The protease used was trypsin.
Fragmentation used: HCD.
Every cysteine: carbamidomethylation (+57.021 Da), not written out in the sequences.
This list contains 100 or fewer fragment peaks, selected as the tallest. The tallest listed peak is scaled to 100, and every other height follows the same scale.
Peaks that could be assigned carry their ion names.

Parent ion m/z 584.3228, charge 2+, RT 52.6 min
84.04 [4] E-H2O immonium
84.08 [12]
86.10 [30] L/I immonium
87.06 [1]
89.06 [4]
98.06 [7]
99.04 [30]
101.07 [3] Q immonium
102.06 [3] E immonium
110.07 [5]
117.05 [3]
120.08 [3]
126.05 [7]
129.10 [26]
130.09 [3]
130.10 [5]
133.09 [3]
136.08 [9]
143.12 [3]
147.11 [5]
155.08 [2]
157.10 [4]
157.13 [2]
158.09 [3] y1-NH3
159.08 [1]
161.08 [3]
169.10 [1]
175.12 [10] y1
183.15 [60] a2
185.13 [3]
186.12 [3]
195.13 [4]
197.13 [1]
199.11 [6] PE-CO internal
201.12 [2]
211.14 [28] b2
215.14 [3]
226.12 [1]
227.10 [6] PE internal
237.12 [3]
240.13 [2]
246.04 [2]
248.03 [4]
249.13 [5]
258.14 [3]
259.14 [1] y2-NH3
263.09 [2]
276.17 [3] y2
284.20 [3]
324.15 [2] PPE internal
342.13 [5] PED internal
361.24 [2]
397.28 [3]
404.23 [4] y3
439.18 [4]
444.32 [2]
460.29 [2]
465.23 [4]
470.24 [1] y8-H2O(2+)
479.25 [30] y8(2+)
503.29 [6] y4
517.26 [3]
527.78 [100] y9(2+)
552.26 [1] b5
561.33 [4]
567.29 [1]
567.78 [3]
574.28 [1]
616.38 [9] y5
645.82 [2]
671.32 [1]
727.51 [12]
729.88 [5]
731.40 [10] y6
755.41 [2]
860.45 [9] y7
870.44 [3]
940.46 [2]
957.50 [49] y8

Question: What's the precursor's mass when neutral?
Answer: 1166.631 Da, found by subtracting 1.00728 from the m/z and multiplying the difference by 2.

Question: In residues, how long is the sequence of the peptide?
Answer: Number of residues: 10.

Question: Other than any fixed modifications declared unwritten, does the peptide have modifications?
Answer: Nope.

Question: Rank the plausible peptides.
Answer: LPPEDLVQTR
Confidence in the match: 0.99
Other contenders: none close